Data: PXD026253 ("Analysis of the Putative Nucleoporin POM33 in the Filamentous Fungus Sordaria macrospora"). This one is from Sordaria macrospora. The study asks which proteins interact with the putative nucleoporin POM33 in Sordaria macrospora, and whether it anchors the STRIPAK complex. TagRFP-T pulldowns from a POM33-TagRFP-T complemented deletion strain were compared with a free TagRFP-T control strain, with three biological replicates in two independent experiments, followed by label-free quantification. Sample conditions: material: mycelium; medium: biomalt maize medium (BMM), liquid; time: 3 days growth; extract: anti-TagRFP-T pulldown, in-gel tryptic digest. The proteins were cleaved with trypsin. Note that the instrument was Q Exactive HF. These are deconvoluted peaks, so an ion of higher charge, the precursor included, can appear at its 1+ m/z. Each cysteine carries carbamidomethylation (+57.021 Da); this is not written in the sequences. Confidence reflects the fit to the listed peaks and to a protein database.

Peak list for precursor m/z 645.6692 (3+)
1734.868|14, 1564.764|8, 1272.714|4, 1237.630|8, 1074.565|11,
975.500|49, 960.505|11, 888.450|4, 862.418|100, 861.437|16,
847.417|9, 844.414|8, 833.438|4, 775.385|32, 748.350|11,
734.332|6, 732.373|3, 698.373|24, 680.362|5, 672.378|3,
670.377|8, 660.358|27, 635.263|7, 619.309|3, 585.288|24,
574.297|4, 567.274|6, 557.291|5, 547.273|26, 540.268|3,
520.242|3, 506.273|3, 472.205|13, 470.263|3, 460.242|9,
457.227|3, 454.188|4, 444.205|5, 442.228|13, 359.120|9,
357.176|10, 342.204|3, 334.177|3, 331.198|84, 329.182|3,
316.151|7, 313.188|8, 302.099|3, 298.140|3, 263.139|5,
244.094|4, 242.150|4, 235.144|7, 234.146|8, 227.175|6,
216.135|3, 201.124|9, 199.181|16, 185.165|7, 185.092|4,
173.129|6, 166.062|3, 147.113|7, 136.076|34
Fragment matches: y1 +K (147.11); y2 +S (234.15); y3 +P (331.20); y4 +E (460.24); y5 +S (547.27); y6 +L (660.36); y7 +D (775.39); y8 +S (862.42); y9 +I (975.50); y10 +V (1074.57); y11 +Y (1237.63); b2 +LL (227.18); b3 +D (342.20); b4 +D (457.23); b6 +AG (585.29); b7 +I (698.37); b8 +Y (861.44); b9 +V (960.51); y2-H2O (216.14); y3-H2O (313.19); y4-H2O (442.23); b6-H2O (567.27); b7-H2O (680.36); a2 (199.18); a6 (557.29); a7 (670.38); a8 (833.44); IS-CO internal (173.13); PS internal (185.09); IS internal (201.12); YV-CO internal (235.14); AGI internal (242.15); DAG internal (244.09); YV internal (263.14); ISD-H2O internal (298.14); DDA internal (302.10); ISD internal (316.15); GIY internal (334.18); DAGI internal (357.18); DDAG internal (359.12); Imm-Y (136.08)
Plausible peptides:
1. LLDDAGIYVISDLSEPSK: 0.99
Modifications: none
Chemical formula: C86H139N19O31
Monoisotopic mass: 1933.9884 Da
Precursor mass error: -1.4 ppm
Share of listed intensity explained: 83%
Protein match: 1,3-beta-glucanosyltransferase (SMACR_05105, A0A8S8ZMX4)
Protein positions: 105-122
Organism: Sordaria macrospora
Precursor neutral mass: 1933.986 Da